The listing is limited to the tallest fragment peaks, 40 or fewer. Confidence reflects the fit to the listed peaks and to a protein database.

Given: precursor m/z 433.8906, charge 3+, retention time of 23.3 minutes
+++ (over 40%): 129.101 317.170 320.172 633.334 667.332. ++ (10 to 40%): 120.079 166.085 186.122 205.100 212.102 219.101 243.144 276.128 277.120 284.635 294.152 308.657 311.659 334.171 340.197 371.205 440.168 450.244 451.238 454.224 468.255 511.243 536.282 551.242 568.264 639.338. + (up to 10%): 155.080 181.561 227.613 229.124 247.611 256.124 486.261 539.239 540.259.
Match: KGMHGGVPGGKQF (99%)
Chemical formula: C57H90N18O15S
Theoretical neutral mass: 1298.6554 Da
Cleavages seen: 8 of 12
Protein match: Extracellular glycoprotein lacritin (LACRT, Q9GZZ8)
Residues: 104-116
Taxon: Homo sapiens
Neutral mass: 1298.650 Da
Order taken from the database: K1-G2, G9-Q12
Assignments:
* 120.079 = Imm-F
* 155.080 = internal PG
* 166.085 = y1
* 186.122 = b2
* 212.102 = internal PGG
* 219.101 = b4-NH3 2+
* 227.613 = b4 2+
* 243.144 = internal GGK
* 247.611 = b5-NH3 2+
* 256.124 = b5 2+
* 276.128 = b6-NH3 2+
* 277.120 = y2-NH3
* 284.635 = b6 2+
* 308.657 = y6-NH3 2+
* 317.170 = b3
* 334.171 = b7 2+
* 340.197 = internal PGGK
* 371.205 = internal GGKQ
* 454.224 = b4
* 468.255 = internal PGGKQ
* 511.243 = b5
* 536.282 = y5
* 551.242 = b6-NH3
* 568.264 = b6
* 633.334 = y6
* 639.338 = a7
* 667.332 = b7

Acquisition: The origin of the sample is Homo sapiens. Sample details: material: tear fluid; extract: endogenous peptides (10 kDa filtrate). No protease was added before measurement. How were the spectra acquired? On Orbitrap Eclipse, using HCD.